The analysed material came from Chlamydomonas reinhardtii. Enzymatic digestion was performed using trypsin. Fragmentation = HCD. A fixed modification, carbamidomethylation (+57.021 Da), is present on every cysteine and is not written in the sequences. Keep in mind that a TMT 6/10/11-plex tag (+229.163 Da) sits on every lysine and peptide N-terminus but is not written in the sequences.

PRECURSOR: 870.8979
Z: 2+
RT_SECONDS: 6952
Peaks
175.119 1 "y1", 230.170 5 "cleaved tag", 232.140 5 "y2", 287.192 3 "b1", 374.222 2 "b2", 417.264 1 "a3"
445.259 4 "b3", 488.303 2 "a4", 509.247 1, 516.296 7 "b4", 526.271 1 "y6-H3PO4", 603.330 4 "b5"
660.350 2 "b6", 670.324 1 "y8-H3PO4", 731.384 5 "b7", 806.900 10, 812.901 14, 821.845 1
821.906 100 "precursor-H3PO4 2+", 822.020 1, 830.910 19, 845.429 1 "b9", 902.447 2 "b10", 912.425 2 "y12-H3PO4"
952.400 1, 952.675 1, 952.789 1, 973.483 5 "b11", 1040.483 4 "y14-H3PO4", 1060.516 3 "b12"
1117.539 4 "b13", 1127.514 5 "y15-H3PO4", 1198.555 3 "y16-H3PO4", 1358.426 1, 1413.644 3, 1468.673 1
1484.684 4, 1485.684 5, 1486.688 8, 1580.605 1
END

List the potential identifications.
- GSAASGAGGGASGPAGS[Phospho]GR	very strong